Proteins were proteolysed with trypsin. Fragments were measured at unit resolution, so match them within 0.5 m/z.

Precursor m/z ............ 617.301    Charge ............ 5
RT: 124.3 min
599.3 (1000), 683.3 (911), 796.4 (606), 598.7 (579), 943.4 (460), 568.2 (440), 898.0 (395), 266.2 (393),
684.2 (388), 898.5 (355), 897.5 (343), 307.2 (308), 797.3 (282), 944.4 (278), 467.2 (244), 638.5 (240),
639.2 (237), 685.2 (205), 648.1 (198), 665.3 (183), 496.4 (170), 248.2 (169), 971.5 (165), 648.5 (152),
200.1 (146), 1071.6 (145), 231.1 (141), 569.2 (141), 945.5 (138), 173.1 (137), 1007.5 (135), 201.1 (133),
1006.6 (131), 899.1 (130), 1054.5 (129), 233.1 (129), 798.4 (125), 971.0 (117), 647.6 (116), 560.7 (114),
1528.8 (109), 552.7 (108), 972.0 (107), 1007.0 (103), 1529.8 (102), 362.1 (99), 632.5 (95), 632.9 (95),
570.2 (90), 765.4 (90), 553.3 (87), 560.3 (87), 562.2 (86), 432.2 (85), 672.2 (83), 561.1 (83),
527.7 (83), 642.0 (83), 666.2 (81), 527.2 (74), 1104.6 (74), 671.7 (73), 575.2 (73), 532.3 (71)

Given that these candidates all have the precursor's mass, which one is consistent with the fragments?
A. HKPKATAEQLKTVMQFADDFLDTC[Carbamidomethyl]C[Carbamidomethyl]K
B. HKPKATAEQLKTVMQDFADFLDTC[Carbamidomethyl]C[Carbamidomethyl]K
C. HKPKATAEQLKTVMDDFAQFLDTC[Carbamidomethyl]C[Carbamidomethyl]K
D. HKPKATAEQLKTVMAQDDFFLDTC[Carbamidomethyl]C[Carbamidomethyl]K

Selected: C, HKPKATAEQLKTVMDDFAQFLDTC[Carbamidomethyl]C[Carbamidomethyl]K. In terms of matched b and y ions, the counts are 12 for A, 13 for B, 20 for C and 13 for D.

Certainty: confident
Ions assigned: [(248.2, "b(2)-H2O"), (266.2, "b(2)"), (307.2, "y(2)"), (432.2, "b(8) 2+"), (467.2, "y(3)"), (496.4, "b(9) 2+"), (527.2, "y(8)-H2O 2+"), (568.2, "y(4)"), (569.2, "y(4) isotope"), (598.7, "b(16) 3+"), (665.3, "y(5)-H2O"), (671.7, "b(18) 3+"), (683.3, "y(5)"), (684.2, "y(5) isotope"), (796.4, "y(6)"), (797.3, "y(6) isotope"), (898.0, "b(16) 2+"), (943.4, "y(7)"), (944.4, "y(7) isotope"), (971.0, "b(17) 2+"), (1006.6, "b(18) 2+"), (1054.5, "y(8)-NH3"), (1071.6, "y(8)"), (1104.6, "b(10)")]